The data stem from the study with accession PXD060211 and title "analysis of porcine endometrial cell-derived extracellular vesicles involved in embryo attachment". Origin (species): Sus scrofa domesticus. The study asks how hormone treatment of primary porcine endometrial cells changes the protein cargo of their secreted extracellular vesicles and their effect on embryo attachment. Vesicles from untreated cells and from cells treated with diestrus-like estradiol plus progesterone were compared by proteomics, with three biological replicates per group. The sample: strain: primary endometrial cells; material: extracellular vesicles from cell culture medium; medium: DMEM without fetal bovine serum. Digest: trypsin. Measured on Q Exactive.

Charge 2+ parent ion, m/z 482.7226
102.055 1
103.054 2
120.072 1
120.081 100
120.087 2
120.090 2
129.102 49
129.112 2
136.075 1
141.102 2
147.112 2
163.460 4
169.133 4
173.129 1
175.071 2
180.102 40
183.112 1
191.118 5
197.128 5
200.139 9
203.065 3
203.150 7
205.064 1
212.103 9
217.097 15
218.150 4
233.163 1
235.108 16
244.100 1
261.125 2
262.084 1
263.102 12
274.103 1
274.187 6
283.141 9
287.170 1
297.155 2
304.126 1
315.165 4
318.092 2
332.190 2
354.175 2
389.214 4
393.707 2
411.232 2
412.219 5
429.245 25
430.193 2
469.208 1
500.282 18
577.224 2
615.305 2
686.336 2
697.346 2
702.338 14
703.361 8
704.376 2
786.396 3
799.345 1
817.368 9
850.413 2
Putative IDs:
- FDSDAPNAK	high, 99%
Molecular formula: C41H61N11O16
Mass error: +0.9 ppm
Explained intensity: 68%
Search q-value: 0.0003
Precursor neutral mass: 963.431 Da
Order not fixed by the main ion series: none
Peak assignments:
| m/z | ion |
|---|---|
| 120.081 | imm. F |
| 129.102 | y(1)-H2O |
| 147.112 | y(1) |
| 175.071 | int(DS-CO) |
| 200.139 | y(2)-H2O |
| 203.065 | int(DS) |
| 212.103 | int(PN) |
| 218.150 | y(2) |
| 235.108 | a(2) |
| 263.102 | b(2) |
| 274.103 | int(SDA) |
| 283.141 | int(APN) |
| 315.165 | y(3)-NH3 |
| 318.092 | int(DSD) |
| 332.190 | y(3) |
| 354.175 | int(APNA) |
| 411.232 | y(4)-H2O |
| 412.219 | y(4)-NH3 |
| 429.245 | y(4) |
| 500.282 | y(5) |
| 615.305 | y(6) |
| 702.338 | y(7) |
| 817.368 | y(8) |